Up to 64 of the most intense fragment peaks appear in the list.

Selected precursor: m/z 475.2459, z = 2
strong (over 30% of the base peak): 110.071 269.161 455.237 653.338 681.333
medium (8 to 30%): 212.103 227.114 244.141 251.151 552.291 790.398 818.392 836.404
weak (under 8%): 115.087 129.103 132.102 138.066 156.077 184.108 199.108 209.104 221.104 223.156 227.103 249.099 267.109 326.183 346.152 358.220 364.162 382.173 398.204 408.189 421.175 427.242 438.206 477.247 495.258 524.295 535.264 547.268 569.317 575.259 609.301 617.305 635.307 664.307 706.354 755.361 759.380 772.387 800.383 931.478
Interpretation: SRPNPEHL, near certain
Mods: none
Precursor error: -0.5 ppm
Explained intensity: 89%
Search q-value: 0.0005
From protein: Mitochondrial prohibitin complex protein 2 (phb-2, P50093)
Position in protein: 109-116
Taxon: Caenorhabditis elegans
Order taken from the database: S1-R2
Annotation: 110.071 -> immonium H, 132.102 -> y1, 184.108 -> internal PN-CO, 199.108 -> internal PE-CO, 212.103 -> internal PN, 227.103 -> internal PE, 227.114 -> b2-NH3, 244.141 -> b2, 249.099 -> internal EH-H2O, 251.151 -> y2-H2O, 267.109 -> internal EH, 269.161 -> y2, 346.152 -> internal PEH-H2O, 364.162 -> internal PEH, 398.204 -> y3, 427.242 -> a4, 438.206 -> b4-NH3, 455.237 -> b4, 477.247 -> y4-H2O, 495.258 -> y4, 524.295 -> a5, 535.264 -> b5-NH3, 552.291 -> b5, 575.259 -> internal PNPEH, 609.301 -> y5, 653.338 -> a6, 664.307 -> b6-NH3, 681.333 -> b6, 706.354 -> y6, 790.398 -> a7, 800.383 -> b7-H2O, 818.392 -> b7

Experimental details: Biological source: Caenorhabditis elegans. Conditions of this sample: strain: syp-4::ha(ie29); gfp::cosa-1(meIs8); genotype: HA-tagged SYP-4, GFP-tagged COSA-1; material: meiotic nuclei from germline; time: young adult (48 hours after L1); medium: peptone-enriched nematode growth medium with E. coli OP50; treatment: bait: anti-HA antibody (SYP-4::HA); extract: anti-HA immunoprecipitation, in-gel digestion. Protease: chymotrypsin.